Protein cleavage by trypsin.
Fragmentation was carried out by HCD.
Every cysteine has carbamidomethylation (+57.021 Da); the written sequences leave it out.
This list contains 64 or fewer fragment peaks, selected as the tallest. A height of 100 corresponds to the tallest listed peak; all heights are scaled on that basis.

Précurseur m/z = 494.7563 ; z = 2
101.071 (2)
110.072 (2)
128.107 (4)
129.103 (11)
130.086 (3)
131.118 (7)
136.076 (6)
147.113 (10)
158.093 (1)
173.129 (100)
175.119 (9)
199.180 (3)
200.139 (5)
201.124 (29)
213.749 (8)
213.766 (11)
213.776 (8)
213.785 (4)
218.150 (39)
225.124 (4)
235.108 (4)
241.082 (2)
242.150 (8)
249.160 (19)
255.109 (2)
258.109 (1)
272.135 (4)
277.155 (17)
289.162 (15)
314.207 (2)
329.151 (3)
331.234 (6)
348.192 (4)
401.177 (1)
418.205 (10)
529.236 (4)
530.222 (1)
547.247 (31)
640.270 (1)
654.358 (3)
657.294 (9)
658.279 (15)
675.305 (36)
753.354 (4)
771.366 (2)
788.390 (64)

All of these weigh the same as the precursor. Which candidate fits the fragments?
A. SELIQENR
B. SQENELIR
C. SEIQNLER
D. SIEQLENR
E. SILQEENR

Answer: E

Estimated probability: 99%
Peak assignments: y1 +R at 175.119 | y2 +N at 289.162 | y3 +E at 418.205 | y4 +E at 547.247 | y5 +Q at 675.305 | y6 +L at 788.390 | b2 +SI at 201.124 | b3 +L at 314.207 | y1-NH3 at 158.093 | y2-NH3 at 272.135 | y3-NH3 at 401.177 | y4-H2O at 529.236 | y4-NH3 at 530.222 | y5-H2O at 657.294 | y5-NH3 at 658.279 | y5-H2O^2 at 329.151 | y6-NH3 at 771.366 | a2 at 173.129 | internal LQ at 242.150 | internal QE at 258.109 | immonium Q at 101.071